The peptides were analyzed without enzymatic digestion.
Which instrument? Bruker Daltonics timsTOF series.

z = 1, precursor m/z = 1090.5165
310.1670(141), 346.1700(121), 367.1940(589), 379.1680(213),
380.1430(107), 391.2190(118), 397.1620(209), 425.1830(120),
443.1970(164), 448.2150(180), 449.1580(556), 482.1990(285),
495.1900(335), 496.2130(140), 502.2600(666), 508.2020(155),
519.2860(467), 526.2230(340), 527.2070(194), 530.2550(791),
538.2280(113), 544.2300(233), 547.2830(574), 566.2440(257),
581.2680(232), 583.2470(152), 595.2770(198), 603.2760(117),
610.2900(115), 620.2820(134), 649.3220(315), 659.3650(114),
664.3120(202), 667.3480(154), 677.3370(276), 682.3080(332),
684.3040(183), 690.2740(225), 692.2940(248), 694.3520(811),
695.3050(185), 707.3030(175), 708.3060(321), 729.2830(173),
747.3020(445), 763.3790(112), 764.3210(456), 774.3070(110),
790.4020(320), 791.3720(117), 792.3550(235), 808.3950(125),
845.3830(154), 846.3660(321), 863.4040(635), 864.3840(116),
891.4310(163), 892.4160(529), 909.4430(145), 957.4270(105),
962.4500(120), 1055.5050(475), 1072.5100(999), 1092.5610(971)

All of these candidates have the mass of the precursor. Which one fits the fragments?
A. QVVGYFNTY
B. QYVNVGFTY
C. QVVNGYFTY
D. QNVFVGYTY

(A)

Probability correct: 0.99
Ions assigned:
ion	m/z
b4-NH3	367.19
y3	397.16
YFN internal	425.18
GYFN internal	482.20
a5	519.29
y4-H2O	526.22
y4-NH3	527.21
b5-NH3	530.26
y4	544.23
b5	547.28
b6-NH3	677.34
y5-NH3	690.27
b6	694.35
y5	707.30
y6-NH3	747.30
y6	764.32
b7-H2O	790.40
b7-NH3	791.37
b7	808.40
y7-H2O	845.38
y7-NH3	846.37
y7	863.40
b8-H2O	891.43
b8-NH3	892.42
b8	909.44
y8	962.45
prec-H2O	1072.51